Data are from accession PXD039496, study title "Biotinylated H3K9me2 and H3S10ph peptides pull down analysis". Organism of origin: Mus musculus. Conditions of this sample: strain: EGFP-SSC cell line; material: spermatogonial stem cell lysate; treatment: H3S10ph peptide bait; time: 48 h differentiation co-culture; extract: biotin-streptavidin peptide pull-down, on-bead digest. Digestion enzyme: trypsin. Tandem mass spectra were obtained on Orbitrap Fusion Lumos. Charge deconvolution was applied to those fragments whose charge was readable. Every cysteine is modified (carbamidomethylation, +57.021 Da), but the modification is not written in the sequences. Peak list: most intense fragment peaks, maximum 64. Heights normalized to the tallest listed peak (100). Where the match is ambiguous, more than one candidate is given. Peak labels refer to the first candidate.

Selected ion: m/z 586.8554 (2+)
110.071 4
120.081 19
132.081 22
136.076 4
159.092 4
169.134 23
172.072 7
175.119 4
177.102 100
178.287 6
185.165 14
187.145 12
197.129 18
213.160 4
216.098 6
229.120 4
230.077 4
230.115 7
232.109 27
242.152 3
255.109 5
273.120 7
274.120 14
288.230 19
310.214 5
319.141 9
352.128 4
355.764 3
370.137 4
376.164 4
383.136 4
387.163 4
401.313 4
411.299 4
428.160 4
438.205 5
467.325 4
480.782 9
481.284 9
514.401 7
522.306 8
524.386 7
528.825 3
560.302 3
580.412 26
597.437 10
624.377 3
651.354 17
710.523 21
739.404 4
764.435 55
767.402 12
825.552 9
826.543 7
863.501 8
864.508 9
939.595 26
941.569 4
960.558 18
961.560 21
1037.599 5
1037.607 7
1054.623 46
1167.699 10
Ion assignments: 175.119 is y1 +R; 522.306 is y4 +ALY; 651.354 is y5 +E; 764.435 is y6 +L; 863.501 is y7 +V; 960.558 is y8 +P; 480.782 is y8++; 213.160 is b2 +LV; 310.214 is b3 +P; 185.165 is a2; 136.076 is imm. Y; 481.284 is y8++ isotope; 961.560 is y8 isotope
Candidate peptides:
  LVPVLEALYR - confident
Modifications: none; Theoretical neutral mass: 1171.6965 Da; Error: -0.2 ppm; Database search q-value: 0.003; From protein: Probable ATP-dependent RNA helicase DDX10 (Ddx10, Q80Y44); Observed mass: 1171.696 Da; Residues whose order the peaks leave open: L1-V2, A7-Y9